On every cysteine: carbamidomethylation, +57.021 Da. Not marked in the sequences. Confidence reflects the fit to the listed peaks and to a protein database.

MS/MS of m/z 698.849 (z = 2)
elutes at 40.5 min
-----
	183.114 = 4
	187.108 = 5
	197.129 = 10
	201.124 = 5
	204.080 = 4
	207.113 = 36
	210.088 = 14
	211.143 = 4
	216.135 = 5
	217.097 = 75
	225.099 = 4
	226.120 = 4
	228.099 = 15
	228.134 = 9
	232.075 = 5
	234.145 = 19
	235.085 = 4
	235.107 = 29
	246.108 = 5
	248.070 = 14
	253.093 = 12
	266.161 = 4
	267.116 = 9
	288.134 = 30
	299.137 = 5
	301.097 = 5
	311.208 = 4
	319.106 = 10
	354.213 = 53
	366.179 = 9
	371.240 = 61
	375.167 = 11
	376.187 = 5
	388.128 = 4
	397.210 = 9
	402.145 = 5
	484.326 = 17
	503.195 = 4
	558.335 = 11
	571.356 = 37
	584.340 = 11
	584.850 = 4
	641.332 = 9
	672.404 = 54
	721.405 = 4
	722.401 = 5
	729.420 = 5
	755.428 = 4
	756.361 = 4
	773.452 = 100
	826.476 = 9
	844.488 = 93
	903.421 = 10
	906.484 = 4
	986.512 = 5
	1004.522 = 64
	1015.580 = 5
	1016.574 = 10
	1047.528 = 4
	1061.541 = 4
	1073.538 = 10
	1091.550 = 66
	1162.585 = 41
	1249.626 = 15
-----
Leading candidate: FSASCATTSLPVR
P(correct): 99%
Lower-ranked matches: none in contention
Mods: only the fixed ones | Theoretical neutral mass: 1395.6816 Da | Bond coverage: 10 of 12 | Protein match: Uncharacterized protein (LMXM_03_0880, E9AJX2) | Residues: 432-444 | Order taken from the database: P11-R13
Interpreted peaks: 773.452 y7 | 844.488 y8 | 217.097 b2-18 | 1091.550 y10 | 1004.522 y9 | 371.240 y3 | 672.404 y6 | 354.213 y3-17 | 1162.585 y11 | 571.356 y5 | 207.113 a2 | 288.134 b3-18 | 235.107 b2 | 484.326 y4 | 1249.626 y12 | 228.099 internal-SAS-18 | 248.070 internal-SC | 375.167 b4-18 | 197.129 internal-PV | 1073.538 y10-18 | 319.106 internal-ASC | 826.476 y8-18 | 246.108 internal-SAS | 232.075 internal-CA | 301.097 internal-ASC-18 | 986.512 y9-18 | 201.124 internal-SL | 183.114 internal-SL-18 | 211.143 internal-LP | 204.080 internal-CA-28
Probably mixed in: IDHKFDLMYSK, charge 2, m/z 698.85; its peaks: 234.145 y2 | 366.179 b3 | 397.210 y3 | 641.332 y5 | 756.361 y6

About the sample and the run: The material is from Leishmania mexicana MHOM/GT/2001/U1103. Experimental condition: strain: MHOM/GT/2001/U1103 Cas9 T7; material: flagellar skeletons (axonemes) of promastigotes; genotype: parental (Cas9 T7); extract: detergent- and salt-insoluble flagellar skeleton fraction. Proteins were digested with trypsin. The peptide ions were fragmented by HCD; the mass spectrometer was Q Exactive.